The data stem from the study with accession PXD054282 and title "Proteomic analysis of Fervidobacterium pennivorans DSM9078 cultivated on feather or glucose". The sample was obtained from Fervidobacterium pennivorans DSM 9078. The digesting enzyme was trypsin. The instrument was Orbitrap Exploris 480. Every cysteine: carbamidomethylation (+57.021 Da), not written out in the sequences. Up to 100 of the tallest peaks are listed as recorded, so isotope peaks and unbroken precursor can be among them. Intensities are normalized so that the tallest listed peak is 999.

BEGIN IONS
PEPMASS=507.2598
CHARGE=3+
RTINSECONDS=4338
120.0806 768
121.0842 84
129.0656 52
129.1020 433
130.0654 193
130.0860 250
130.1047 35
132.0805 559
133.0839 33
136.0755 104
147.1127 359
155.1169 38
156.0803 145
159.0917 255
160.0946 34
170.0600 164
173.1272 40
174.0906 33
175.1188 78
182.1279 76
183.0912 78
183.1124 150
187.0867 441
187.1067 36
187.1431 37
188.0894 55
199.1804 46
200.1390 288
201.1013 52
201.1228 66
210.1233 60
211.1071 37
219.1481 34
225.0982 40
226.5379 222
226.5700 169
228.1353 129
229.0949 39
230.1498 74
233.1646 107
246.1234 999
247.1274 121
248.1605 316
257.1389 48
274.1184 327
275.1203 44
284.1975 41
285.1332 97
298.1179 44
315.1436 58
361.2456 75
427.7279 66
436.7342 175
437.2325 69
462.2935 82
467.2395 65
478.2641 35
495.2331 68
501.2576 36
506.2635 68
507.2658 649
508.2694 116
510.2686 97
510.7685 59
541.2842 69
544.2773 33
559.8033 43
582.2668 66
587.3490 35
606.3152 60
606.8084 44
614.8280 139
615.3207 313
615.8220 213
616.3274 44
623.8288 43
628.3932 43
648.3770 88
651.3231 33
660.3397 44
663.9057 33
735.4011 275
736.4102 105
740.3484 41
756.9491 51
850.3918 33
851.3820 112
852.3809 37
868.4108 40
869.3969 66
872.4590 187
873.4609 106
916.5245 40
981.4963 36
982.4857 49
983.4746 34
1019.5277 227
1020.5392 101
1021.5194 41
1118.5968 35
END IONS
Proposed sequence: SWQVFHSWTLTK (confident)
Mods: none; Formula: C73H102N18O18; Share of listed intensity explained: 58%; Protein match: Uncharacterized protein (Ferpe_1089, H9UCF1); Neutral mass: 1518.758 Da; Order not shown by the fragments: S1-W2
Fragment ions: F immonium at 120.0806; F immonium M+1 at 121.0842; y(1)-H2O at 129.1020; y(1)-NH3 at 130.0860; y(1)-H2O M+1 at 130.1047; y(1) at 147.1127; W immonium at 159.0917; W immonium M+1 at 160.0946; int. QV-CO at 200.1390; int. HS at 225.0982; int. QV at 228.1353; y(2)-H2O at 230.1498; a(2) at 246.1234; a(2) M+1 at 247.1274; y(2) at 248.1605; int. FH-CO at 257.1389; b(2) at 274.1184; b(2) M+1 at 275.1203; int. FH at 285.1332; int. WQ at 315.1436; y(3) at 361.2456; y(7)-H2O++ at 427.7279; y(7)++ at 436.7342; y(7)++ M+1 at 437.2325; y(4) at 462.2935; precursor-H2O+++ at 501.2576; y(8)++ at 510.2686; y(8)++ M+1 at 510.7685; y(9)++ at 559.8033; y(10)-H2O++ at 614.8280; y(10)-NH3++ at 615.3207; y(10)-NH3++ M+1 at 615.8220; y(10)-NH3++ M+2 at 616.3274; y(10)++ at 623.8288; y(5) at 648.3770; y(6) at 735.4011; y(6) M+1 at 736.4102; y(7) at 872.4590; y(7) M+1 at 873.4609; y(8) at 1019.5277; y(8) M+1 at 1020.5392; y(9) at 1118.5968